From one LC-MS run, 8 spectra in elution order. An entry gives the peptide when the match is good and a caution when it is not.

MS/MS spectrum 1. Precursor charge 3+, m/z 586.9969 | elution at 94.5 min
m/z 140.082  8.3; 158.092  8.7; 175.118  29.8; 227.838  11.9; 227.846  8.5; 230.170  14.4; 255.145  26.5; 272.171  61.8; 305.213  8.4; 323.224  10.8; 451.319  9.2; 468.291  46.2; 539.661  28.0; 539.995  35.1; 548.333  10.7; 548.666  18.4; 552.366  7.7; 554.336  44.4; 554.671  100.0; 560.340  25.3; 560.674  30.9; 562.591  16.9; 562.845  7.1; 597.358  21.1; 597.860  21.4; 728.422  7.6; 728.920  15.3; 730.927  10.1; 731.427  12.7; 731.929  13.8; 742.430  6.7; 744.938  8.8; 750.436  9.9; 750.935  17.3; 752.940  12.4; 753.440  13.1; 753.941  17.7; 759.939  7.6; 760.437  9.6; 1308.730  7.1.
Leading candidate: [TMTpro]-K[TMTpro]GTQTS[Phospho]PVPR (prob. 0.90)
Molecular formula: C61[13C]14H130N17[15N]4O24P | Intensity explained: 35% | Bond coverage: 4 of 9 | Species: Homo sapiens
Peak identities: 272.171 = y2 | 468.291 = y4 | 554.336 = parent-H3PO4³⁺ | 175.118 = y1 | 255.145 = y2-NH3 | 597.860 = b6-H3PO4²⁺ isotope | 597.358 = b6-H3PO4²⁺ | 158.092 = y1-NH3 | 305.213 = intact tag | 562.845 = b5²⁺

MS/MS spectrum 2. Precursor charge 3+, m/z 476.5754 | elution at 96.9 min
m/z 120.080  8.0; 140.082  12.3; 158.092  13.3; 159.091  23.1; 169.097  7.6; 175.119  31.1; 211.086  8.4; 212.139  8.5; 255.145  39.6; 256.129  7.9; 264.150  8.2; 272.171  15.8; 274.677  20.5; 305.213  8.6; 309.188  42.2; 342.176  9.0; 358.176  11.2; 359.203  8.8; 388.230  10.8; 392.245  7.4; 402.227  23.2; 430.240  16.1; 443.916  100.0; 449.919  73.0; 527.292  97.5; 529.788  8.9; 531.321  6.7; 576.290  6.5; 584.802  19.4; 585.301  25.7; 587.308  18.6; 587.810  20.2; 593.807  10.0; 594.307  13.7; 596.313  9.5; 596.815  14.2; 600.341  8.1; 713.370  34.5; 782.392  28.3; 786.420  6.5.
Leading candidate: [TMTpro]-SRS[Phospho]WPASPR (prob. 0.99)
Molecular formula: C53[13C]7H96N17[15N]2O19P | Intensity explained: 68% | Bond coverage: 8 of 8 | Species: Homo sapiens
Peak identities: 443.916 = parent-H3PO4³⁺ | 527.292 = y5 | 309.188 = b3-H3PO4²⁺ | 255.145 = y2-NH3 | 713.370 = y6 | 175.119 = y1 | 782.392 = y7-H3PO4 | 402.227 = b4-H3PO4²⁺ | 159.091 = imm. W | 274.677 = b2²⁺ | 430.240 = y4 | 272.171 = y2 | 158.092 = y1-NH3 | 358.176 = b3²⁺ | 342.176 = y3-NH3 | 529.788 = b7-H3PO4²⁺ | 359.203 = y3 | 305.213 = intact tag | 264.150 = y5²⁺ | 256.129 = PAS internal | 169.097 = PA internal | 392.245 = b1 | 531.321 = b2-NH3

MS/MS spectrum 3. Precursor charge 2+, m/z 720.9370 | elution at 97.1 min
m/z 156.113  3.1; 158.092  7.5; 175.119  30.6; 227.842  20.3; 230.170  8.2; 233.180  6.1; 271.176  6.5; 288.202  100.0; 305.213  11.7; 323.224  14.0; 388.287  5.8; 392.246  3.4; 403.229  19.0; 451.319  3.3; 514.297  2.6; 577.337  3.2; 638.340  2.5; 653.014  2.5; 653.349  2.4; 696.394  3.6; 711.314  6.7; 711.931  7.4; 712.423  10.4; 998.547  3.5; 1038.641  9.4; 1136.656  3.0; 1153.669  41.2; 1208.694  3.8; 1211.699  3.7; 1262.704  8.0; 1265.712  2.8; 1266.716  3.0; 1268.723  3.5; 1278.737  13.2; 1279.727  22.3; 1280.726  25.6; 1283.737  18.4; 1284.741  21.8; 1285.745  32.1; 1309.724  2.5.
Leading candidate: [TMTpro]-SK[TMTpro]VDDLR (prob. 0.85); or something unlisted (prob. 0.15)
Molecular formula: C50[13C]14H111N13[15N]4O19 | Intensity explained: 50% | Bond coverage: 4 of 6 | Species: Homo sapiens
Peak identities: 288.202 = y2 | 1153.669 = b5 | 175.119 = y1 | 403.229 = y3 | 305.213 = intact tag | 712.423 = parent-NH3²⁺ | 1038.641 = b4 | 158.092 = y1-NH3 | 711.931 = parent-H2O²⁺ | 271.176 = y2-NH3 | 392.246 = b1 | 577.337 = b5²⁺

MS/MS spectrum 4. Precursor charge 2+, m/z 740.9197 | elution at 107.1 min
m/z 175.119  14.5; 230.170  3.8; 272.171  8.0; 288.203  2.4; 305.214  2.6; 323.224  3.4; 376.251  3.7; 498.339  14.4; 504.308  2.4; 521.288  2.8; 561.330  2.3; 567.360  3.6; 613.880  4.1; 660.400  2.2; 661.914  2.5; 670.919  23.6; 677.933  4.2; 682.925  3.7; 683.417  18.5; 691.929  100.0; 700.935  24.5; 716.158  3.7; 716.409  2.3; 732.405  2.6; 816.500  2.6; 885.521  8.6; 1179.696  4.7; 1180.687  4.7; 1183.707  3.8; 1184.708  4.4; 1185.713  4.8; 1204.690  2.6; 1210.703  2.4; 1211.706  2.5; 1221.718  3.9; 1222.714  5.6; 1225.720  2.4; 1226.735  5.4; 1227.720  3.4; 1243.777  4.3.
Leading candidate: [TMTpro]-AQGVRS[Phospho]PLLR (prob. 0.99)
Molecular formula: C55[13C]7H111N18[15N]2O19P | Intensity explained: 50% | Bond coverage: 8 of 9 | Species: Homo sapiens
Peak identities: 691.929 = parent-H3PO4²⁺ | 175.119 = y1 | 498.339 = y4 | 885.521 = b6-H3PO4 | 376.251 = b1 | 567.360 = y5-H3PO4 | 816.500 = b5 | 305.214 = intact tag | 732.405 = parent-NH3²⁺ | 504.308 = b2 | 288.203 = y2 | 561.330 = b3 | 660.400 = b4

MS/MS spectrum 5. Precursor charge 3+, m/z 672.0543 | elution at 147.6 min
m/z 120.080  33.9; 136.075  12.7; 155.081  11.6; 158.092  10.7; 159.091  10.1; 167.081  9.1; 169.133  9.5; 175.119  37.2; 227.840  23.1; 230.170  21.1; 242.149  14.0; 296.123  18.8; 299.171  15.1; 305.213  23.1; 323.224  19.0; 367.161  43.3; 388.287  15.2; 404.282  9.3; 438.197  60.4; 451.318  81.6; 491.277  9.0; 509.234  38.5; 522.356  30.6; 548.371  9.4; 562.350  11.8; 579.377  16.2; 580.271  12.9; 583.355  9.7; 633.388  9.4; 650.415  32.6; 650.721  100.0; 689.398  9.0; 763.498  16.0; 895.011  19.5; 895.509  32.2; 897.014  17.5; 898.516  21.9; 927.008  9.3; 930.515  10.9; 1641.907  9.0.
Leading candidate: [TMTpro]-VK[TMTpro]EEAM[Oxidation]EILTAR (prob. 0.90)
Molecular formula: C75[13C]14H154N18[15N]4O27S | Intensity explained: 21% | Bond coverage: 3 of 11 | Species: Homo sapiens
Peak identities: 650.721 = parent-CH4SO³⁺ | 175.119 = y1 | 305.213 = intact tag | 158.092 = y1-NH3 | 583.355 = b5²⁺ | 404.282 = b1

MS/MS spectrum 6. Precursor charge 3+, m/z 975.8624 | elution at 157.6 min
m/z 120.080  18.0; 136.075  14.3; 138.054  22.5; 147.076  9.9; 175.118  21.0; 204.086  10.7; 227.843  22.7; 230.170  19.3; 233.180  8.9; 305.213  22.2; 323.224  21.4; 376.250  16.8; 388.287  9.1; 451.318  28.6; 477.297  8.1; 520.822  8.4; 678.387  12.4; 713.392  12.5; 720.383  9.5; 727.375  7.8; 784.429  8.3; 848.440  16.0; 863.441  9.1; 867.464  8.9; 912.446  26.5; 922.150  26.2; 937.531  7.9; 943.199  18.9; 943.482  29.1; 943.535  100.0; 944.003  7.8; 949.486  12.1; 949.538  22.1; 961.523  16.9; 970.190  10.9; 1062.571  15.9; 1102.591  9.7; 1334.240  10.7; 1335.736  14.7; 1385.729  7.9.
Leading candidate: [TMTpro]-ATENQLTPLSLPPRNSLGNS[Phospho]K[TMTpro] (prob. 0.65); or [TMTpro]-ATENQLTPLSLPPRNS[Phospho]LGNSK[TMTpro] (prob. 0.25)
Positional isomers that this scan does not fully resolve.
Species: Homo sapiens
Peak identities (first sequence): 451.318 = y1 | 305.213 = intact tag | 943.199 = parent-H3PO4³⁺ | 961.523 = b6 | 376.250 = b1 | 848.440 = b5 | 1062.571 = b7 | 678.387 = y10-H3PO4²⁺ | 970.190 = parent-NH3³⁺ | 720.383 = b4 | 477.297 = b2 | 727.375 = y10²⁺

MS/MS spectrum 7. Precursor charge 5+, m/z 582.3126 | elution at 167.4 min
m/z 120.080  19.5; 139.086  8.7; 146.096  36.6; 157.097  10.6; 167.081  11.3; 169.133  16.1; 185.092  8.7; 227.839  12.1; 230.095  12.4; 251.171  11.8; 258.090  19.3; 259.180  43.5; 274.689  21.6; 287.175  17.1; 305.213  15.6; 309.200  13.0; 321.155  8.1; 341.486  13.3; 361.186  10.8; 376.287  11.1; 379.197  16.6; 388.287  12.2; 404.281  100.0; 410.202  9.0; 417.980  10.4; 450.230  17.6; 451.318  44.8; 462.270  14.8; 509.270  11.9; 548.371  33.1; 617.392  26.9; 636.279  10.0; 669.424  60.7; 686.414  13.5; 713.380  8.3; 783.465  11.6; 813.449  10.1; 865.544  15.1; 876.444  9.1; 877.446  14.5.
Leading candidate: [TMTpro]-VPPAPVPC[Carbamidomethyl]PPPSPGPSAVPSS[Phospho]PK[TMTpro] (prob. 0.90)
Molecular formula: C117[13C]14H210N27[15N]4O38PS | Intensity explained: 63% | Bond coverage: 6 of 22 | Species: Homo sapiens
Peak identities: 404.281 = b1 | 669.424 = b4 | 451.318 = y1 | 548.371 = y2 | 617.392 = y3-H3PO4 | 274.689 = y2²⁺ | 258.090 = PC[Carbamidomethyl] internal | 450.230 = y5²⁺ | 379.197 = PPPS internal | 305.213 = intact tag | 865.544 = b6 | 462.270 = PPAPV internal | 309.200 = y3-H3PO4²⁺ | 230.095 = PC[Carbamidomethyl]-CO internal | 509.270 = PGPSAV internal | 167.081 = PS-H2O internal | 376.287 = a1 | 157.097 = PS-CO internal | 636.279 = PC[Carbamidomethyl]PPPS internal | 410.202 = PGPSA internal | 185.092 = PS internal

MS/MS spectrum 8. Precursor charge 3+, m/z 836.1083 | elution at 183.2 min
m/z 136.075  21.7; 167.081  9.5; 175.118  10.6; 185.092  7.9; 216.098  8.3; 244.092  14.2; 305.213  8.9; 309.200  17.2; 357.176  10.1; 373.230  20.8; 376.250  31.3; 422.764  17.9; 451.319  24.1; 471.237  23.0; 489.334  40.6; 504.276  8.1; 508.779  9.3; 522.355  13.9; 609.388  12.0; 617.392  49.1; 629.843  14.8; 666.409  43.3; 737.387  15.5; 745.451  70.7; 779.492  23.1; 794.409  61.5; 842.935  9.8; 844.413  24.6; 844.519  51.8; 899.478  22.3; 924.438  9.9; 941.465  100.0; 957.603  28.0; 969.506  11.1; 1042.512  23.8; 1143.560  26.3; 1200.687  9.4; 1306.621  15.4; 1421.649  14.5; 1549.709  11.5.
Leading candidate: [TMTpro]-ALQQVIQDYTTPPNEELSR (prob. 0.99)
Molecular formula: C103[13C]7H177N27[15N]2O37 | Intensity explained: 65% | Bond coverage: 14 of 18 | Species: Homo sapiens
Peak identities: 941.465 = y8 | 745.451 = b4 | 844.519 = b5 | 617.392 = b3 | 489.334 = b2 | 376.250 = b1 | 957.603 = b6 | 1143.560 = y10 | 844.413 = y7 | 1042.512 = y9 | 471.237 = y8²⁺ | 136.075 = imm. Y | 1306.621 = y11 | 1421.649 = y12 | 244.092 = QD internal | 1549.709 = y13 | 175.118 = y1 | 357.176 = IQD internal | 924.438 = y8-NH3 | 1200.687 = b8 | 305.213 = intact tag | 216.098 = QD-CO internal | 504.276 = y4

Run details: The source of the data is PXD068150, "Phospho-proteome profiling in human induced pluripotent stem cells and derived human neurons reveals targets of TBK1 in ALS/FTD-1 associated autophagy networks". Organism: Homo sapiens. The sample: method: TMTpro 18-plex, Orbitrap HCD MS2. Protein digestion was performed with trypsin. Precursors were fragmented using HCD.